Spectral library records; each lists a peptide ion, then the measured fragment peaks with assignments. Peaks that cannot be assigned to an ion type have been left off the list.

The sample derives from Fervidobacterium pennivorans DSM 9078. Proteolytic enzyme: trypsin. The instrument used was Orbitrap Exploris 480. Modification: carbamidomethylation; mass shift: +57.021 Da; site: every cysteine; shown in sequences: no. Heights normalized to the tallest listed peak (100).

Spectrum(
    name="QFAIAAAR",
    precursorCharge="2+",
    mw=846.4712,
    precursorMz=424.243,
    mass_to_charge=np.array([120.081, 158.092, 175.119, 229.129, 246.156, 248.138, 300.169, 317.196, 329.162, 330.149, 347.173, 388.231, 415.238, 501.315, 572.352, 719.423]),
    abundance=np.array([76, 8, 36, 10, 7, 23, 8, 20, 14, 7, 7, 100, 51, 42, 90, 17]),
    assignment=["immonium F", "y1-NH3", "y1", "y2-NH3", "y2", "a2", "y3-NH3", "y3", "b3-H2O", "b3-NH3", "b3", "y4", "parent-H2O++", "y5", "y6", "y7"]
)
Posterior probability: 99%

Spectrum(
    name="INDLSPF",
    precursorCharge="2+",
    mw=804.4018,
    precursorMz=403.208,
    mass_to_charge=np.array([120.081, 166.086, 173.128, 183.113, 200.139, 201.123, 202.081, 211.108, 228.134, 230.077, 263.139, 298.138, 315.166, 316.150, 325.148, 326.134, 343.161, 350.168, 428.251, 430.193, 456.246, 525.271, 526.256, 543.277]),
    abundance=np.array([56, 20, 8, 7, 5, 16, 2, 5, 14, 23, 100, 9, 4, 8, 4, 9, 56, 4, 4, 14, 4, 5, 3, 5]),
    assignment=["immonium F", "y1", "internal-LS-CO", "internal-LS-H2O", "a2", "internal-LS", "internal-ND-CO", "b2-NH3", "b2", "internal-ND", "y2", "internal-DLS-H2O", "a3", "internal-DLS", "b3-H2O", "b3-NH3", "b3", "y3", "a4", "internal-NDLS", "b4", "b5-H2O", "b5-NH3", "b5"]
)
Posterior probability: 95%